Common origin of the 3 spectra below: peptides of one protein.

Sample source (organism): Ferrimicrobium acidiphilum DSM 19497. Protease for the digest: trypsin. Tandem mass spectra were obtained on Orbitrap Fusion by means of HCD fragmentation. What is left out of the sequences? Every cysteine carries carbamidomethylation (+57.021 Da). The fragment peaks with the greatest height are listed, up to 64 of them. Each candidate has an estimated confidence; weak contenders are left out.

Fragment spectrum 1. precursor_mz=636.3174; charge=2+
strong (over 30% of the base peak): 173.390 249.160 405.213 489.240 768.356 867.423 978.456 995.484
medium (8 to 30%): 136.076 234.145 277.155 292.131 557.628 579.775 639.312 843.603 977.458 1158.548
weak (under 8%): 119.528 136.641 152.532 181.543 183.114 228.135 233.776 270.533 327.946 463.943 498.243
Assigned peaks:
y2	234.145
y5	639.312
y6	768.356
y7	867.423
y8	995.484
y8++	498.243
y9	1158.548
y9++	579.775
b2	277.155
b3	405.213
y8-H2O	977.458
y8-NH3	978.456
y8-H2O++	489.240
a2	249.160
internal-QV	228.135
internal-YQ	292.131
Y immonium	136.076
Candidate sequences:
#1 LYQVENYQSK 0.99

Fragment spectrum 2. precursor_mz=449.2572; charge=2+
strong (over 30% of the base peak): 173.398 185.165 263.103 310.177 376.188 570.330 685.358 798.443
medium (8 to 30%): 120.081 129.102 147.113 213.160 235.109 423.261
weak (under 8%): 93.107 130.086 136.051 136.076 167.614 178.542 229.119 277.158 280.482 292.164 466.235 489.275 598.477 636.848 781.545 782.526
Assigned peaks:
y1	147.113
y2	310.177
y3	423.261
y4	570.330
y5	685.358
y6	798.443
b2	213.160
y1-H2O	129.102
y1-NH3	130.086
y2-H2O	292.164
y4-NH3++	277.158
a2	185.165
internal-ID	229.119
internal-DF-CO	235.109
internal-DF	263.103
internal-IDF	376.188
internal-IDFL	489.275
F immonium	120.081
Y immonium	136.076
Candidate sequences:
#1 VIDFLYK 0.99

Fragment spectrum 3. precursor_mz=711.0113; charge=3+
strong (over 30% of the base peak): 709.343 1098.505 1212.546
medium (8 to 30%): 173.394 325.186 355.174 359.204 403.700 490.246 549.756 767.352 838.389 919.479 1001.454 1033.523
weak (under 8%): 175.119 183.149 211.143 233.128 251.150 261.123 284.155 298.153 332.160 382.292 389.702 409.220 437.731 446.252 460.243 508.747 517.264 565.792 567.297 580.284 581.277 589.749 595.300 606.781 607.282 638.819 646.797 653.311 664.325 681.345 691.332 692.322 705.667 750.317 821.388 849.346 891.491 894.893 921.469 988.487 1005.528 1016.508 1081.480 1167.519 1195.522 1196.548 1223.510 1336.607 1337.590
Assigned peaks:
y1	175.119
y3	359.204
y4	490.246
y5	653.311
y6	767.352
y7	838.389
y8	1001.454
y9	1098.505
y9++	549.756
y10	1212.546
y10++	606.781
b2	251.150
b4	409.220
b5	595.300
b5++	298.153
b6	709.343
b6++	355.174
b7++	403.700
b8	919.479
b8++	460.243
b9	1033.523
b9++	517.264
b10++	565.792
b14++	821.388
y6-NH3	750.317
y9-NH3	1081.480
y10-NH3	1195.522
y17-H2O++	988.487
b6-H2O	691.332
b6-NH3	692.322
b9-NH3++	508.747
a6	681.345
a9	1005.528
internal-PL-CO	183.149
internal-PL	211.143
internal-PY-CO	233.128
internal-PY	261.123
internal-NPL	325.186
internal-PYA	332.160
y10++ isotope	607.282
Candidate sequences:
#1 HLTGWNPLNPYANYMPSR 0.99

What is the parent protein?
Bacterial extracellular solute-binding protein (FEAC_15970, A0A0D8FTR0).

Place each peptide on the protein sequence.
VIDFLYK (254-260), LYQVENYQSK (586-595), HLTGWNPLNPYANYMPSR (615-632).

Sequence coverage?
35 of 637 residues (5%).